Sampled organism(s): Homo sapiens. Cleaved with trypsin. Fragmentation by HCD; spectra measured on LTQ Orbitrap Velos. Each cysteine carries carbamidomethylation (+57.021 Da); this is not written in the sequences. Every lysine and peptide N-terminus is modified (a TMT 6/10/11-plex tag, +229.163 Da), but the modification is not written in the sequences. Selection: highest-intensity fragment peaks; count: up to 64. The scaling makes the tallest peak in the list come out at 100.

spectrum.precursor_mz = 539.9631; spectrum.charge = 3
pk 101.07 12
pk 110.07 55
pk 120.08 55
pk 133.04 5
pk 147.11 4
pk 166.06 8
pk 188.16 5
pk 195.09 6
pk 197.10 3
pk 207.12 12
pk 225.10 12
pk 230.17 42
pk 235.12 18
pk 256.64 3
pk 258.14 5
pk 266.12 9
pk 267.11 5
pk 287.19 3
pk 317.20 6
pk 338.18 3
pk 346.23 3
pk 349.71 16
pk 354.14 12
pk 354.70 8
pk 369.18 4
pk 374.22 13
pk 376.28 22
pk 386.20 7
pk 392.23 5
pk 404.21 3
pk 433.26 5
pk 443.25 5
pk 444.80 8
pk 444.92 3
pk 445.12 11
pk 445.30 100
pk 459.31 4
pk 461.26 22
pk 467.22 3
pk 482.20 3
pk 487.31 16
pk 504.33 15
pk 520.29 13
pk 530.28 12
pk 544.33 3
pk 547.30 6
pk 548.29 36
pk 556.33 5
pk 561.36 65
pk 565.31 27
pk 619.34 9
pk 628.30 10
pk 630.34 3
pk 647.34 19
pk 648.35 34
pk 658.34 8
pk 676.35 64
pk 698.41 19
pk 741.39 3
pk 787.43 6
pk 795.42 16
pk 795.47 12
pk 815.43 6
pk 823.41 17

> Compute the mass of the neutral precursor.
The calculation (m/z − 1.00728) × 3 returns 1616.867 Da.

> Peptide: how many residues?
11 residues in total.

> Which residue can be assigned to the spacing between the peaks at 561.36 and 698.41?
The spacing of 137.05 matches histidine (H), whose residue mass is 137.06.

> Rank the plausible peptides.
* SGSSQFPHGQK	0.99

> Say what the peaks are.
376.28 [y1], 504.33 [y2], 561.36 [y3], 698.41 [y4], 349.71 [y4++], 795.47 [y5], 317.20 [b1], 374.22 [b2], 461.26 [b3], 548.29 [b4], 676.35 [b5], 823.41 [b6], 487.31 [y2-NH3], 544.33 [y3-NH3], 443.25 [b3-H2O], 530.28 [b4-H2O], 658.34 [b5-H2O], 346.23 [a2], 433.26 [a3], 520.29 [a4], 648.35 [a5], 795.42 [a6], 195.09 [int. HG], 207.12 [int. PH-CO], 235.12 [int. PH], 101.07 [immonium Q], 110.07 [immonium H], 120.08 [immonium F], 230.17 [cleaved tag]